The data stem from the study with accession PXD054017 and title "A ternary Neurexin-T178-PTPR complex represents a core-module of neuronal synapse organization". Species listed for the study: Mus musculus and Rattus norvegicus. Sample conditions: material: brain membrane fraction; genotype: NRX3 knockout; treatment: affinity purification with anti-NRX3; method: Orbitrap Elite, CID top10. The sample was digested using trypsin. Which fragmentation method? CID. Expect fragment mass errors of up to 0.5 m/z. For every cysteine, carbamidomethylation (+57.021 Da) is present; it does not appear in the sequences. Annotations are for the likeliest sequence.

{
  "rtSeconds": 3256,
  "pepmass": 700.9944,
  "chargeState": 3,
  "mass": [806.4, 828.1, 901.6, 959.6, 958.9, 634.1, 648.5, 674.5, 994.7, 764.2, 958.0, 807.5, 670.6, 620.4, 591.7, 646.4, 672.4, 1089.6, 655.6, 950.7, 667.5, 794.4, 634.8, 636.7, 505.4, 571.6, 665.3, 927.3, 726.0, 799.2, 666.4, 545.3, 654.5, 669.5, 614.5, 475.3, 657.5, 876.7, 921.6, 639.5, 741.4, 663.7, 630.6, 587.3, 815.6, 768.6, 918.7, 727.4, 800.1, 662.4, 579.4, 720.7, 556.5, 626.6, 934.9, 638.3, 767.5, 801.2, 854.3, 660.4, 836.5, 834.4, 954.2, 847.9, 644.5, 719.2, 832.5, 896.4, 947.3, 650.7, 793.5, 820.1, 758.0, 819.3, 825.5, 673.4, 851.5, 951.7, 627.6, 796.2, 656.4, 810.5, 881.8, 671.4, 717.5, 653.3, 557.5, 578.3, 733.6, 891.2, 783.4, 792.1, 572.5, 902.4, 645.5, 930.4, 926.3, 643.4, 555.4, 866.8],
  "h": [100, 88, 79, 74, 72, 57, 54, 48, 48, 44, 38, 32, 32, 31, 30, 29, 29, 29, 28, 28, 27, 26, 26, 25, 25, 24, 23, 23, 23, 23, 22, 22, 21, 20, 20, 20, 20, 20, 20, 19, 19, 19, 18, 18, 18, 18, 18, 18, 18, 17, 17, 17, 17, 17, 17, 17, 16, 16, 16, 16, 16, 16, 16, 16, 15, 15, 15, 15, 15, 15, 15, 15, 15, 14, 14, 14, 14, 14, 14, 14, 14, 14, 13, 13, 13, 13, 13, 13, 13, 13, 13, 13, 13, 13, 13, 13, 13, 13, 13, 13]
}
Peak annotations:
mz,ion
505.4,y5
591.7,b10 2+
620.4,y6
648.5,b11 2+
726.0,y12 2+
741.4,b12 2+
806.4,y7
807.5,y7 isotope
828.1,y14 2+
901.6,y15 2+
958.9,y16 2+
994.7,y17 2+
Top candidate: IADFGM[Oxidation]CKENIWDGVTTK (prob. 0.99)
Modified residues: oxidation on M6
Formula: C91H141N23O30S2
Theoretical neutral mass: 2099.9656 Da
Error: -2.0 ppm
Matched intensity: 26%
Bond coverage: 9 of 17
Neutral mass: 2099.961 Da